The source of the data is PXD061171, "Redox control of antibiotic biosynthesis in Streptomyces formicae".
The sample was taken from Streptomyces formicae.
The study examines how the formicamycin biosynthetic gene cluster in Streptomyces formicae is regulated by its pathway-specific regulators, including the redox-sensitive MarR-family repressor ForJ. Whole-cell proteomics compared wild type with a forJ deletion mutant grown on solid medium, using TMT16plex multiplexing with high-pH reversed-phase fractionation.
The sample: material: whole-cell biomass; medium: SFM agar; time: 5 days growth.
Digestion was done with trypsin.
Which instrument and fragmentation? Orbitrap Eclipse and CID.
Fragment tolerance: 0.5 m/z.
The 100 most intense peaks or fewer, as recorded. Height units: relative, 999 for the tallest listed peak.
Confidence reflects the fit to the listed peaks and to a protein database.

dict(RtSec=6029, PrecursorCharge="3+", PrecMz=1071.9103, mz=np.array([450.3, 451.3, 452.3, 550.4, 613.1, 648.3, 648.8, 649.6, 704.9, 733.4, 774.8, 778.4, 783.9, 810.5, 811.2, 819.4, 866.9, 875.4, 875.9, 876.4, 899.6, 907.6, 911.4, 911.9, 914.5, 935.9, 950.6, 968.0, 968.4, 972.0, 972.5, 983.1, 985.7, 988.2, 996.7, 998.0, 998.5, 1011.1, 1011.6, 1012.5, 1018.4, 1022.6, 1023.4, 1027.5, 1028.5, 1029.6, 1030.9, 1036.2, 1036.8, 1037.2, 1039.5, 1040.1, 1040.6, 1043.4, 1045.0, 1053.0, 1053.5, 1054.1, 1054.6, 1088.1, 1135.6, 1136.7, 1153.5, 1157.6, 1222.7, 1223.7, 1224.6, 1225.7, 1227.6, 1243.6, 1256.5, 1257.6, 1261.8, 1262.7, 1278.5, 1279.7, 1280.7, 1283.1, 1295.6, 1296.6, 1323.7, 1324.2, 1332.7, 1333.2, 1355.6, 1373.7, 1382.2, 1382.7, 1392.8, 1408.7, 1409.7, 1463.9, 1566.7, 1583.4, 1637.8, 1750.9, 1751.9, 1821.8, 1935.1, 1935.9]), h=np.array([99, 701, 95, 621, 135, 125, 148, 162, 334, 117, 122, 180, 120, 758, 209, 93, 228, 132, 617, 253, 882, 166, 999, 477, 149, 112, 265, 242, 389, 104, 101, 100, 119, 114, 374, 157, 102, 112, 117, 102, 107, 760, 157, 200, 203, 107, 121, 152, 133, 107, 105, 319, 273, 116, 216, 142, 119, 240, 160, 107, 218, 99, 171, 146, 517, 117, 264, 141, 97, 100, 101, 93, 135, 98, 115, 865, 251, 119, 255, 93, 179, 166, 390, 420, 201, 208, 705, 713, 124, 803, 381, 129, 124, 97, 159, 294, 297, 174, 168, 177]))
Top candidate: [TMTpro]-YADANEANAAIGTAIALGSLDEEVVK[TMTpro] (0.99)
PTMs: a TMTpro tag on the N-terminus and a TMTpro tag on K26
Elemental formula: C128[13C]14H231N31[15N]4O48
Theoretical neutral mass: 3212.7062 Da
Precursor mass error: +0.9 ppm
Bond coverage: 19 of 25
Protein match: Corrinoid adenosyltransferase (KY5_5498c, A0A291QG72)
Species: Streptomyces formicae
Peak identities:
451.3 → y1
452.3 → y1+i
550.4 → y2
649.6 → y3
704.9 → b11^2
778.4 → y4
783.9 → b13^2
810.5 → b14-18^2
819.4 → b14^2
875.9 → b15^2
907.6 → y5
911.4 → b16^2
968.0 → b17^2
968.4 → b6
996.7 → b18^2
1022.6 → y6
1023.4 → y6+i
1039.5 → b7
1040.1 → b19^2
1135.6 → y7
1136.7 → y7+i
1153.5 → b8
1222.7 → y8
1223.7 → y8+i
1224.6 → b9
1225.7 → b9+i
1279.7 → y9
1283.1 → b23^2
1295.6 → b10
1296.6 → b10+i
1323.7 → b24-18^2
1332.7 → b24^2
1382.7 → b25^2
1392.8 → y10
1408.7 → b11
1409.7 → b11+i
1463.9 → y11
1566.7 → b13
1637.8 → b14
1750.9 → b15
1751.9 → b15+i
1821.8 → b16
1935.1 → b17
1935.9 → b17+i